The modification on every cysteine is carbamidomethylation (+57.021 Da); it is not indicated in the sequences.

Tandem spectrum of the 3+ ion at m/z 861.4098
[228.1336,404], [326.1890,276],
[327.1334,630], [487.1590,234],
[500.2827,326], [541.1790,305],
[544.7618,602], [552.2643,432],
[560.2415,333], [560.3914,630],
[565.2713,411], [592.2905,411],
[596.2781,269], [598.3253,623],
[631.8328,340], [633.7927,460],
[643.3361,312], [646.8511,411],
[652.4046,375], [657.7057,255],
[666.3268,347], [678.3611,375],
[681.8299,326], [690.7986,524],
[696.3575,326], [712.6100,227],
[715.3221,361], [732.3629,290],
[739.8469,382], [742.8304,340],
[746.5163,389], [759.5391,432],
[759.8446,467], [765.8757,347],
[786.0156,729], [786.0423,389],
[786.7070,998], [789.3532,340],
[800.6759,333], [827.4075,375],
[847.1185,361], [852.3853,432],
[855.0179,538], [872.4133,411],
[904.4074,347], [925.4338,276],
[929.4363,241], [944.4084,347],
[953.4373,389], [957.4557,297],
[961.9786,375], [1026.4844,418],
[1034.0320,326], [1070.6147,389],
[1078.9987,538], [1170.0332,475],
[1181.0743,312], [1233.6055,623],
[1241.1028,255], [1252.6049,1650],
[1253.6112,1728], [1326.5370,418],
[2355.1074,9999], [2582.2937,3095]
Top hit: NLPTGTIHADYFPDNVFFQSNGK 0.60; or none of these 0.40
What each peak is: 827.41 -> y7; 1252.60 -> y11; 1079.00 -> y19++; 2355.11 -> y21; 228.13 -> b2; 592.29 -> b11++; 1253.61 -> y11 isotope

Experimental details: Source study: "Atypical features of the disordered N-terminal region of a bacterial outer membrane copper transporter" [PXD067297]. Sample organism: Caulobacter vibrioides NA1000. The sample: strain: NA1000; medium: PYE. The proteins underwent trypsin digestion. The instrument was timsTOF Pro.